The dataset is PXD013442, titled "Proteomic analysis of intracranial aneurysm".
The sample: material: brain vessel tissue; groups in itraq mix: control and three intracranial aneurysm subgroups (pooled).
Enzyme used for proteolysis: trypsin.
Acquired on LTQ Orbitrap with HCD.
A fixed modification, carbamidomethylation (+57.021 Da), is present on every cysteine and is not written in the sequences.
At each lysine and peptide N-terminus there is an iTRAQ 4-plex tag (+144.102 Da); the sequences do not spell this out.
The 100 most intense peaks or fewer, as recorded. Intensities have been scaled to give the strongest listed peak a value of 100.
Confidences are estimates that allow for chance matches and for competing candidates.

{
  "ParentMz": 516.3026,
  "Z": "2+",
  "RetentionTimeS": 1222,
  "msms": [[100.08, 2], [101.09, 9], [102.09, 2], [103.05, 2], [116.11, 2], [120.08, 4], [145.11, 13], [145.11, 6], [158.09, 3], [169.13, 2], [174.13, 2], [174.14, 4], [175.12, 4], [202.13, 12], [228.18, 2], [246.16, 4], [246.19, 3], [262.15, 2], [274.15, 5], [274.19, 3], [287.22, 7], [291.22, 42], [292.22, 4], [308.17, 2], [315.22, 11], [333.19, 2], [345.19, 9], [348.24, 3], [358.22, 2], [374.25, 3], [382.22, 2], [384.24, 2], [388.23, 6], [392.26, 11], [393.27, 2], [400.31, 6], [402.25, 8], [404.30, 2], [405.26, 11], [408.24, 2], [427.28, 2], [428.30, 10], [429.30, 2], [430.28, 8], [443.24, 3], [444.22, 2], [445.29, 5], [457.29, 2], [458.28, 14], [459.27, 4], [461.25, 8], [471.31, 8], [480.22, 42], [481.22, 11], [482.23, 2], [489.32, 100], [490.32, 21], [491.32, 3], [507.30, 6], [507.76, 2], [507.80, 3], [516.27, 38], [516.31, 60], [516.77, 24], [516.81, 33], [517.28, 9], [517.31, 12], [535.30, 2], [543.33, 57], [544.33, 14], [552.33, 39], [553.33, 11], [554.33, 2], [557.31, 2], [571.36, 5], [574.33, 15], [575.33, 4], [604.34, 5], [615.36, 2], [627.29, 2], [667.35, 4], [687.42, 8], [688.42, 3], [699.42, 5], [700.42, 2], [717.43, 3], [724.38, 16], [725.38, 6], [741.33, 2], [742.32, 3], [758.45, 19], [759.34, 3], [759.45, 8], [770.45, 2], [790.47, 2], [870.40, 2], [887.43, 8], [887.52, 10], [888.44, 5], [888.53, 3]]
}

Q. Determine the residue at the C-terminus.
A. R = arginine.

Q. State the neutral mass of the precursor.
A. First m/z − 1.00728, then × 2: 1030.591 Da.

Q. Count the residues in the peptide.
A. 8 residues in total.

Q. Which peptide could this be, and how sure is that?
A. EALLQASR
Certainty: 99%

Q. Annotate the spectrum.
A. 116.11 [reporter] | 145.11 [intact tag] | 158.09 [y1-17] | 175.12 [y1] | 246.16 [a1] | 262.15 [y2] | 274.15 [b1] | 333.19 [y3] | 345.19 [b2] | 430.28 [a3] | 443.24 [y4-18] | 444.22 [y4-17] | 458.28 [b3] | 461.25 [y4] | 507.30 [precursor-18^2+] | 507.80 [precursor-18^2+ M+1] | 516.31 [precursor^2+] | 516.81 [precursor^2+ M+1] | 517.31 [precursor^2+ M+2] | 571.36 [b4] | 574.33 [y5] | 575.33 [y5 M+1] | 687.42 [y6] | 688.42 [y6 M+1] | 699.42 [b5] | 700.42 [b5 M+1] | 758.45 [y7] | 759.45 [y7 M+1] | 770.45 [b6]

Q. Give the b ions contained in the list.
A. b1, b2, b3, b4, b5 and b6.

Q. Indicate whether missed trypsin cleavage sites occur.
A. It has none.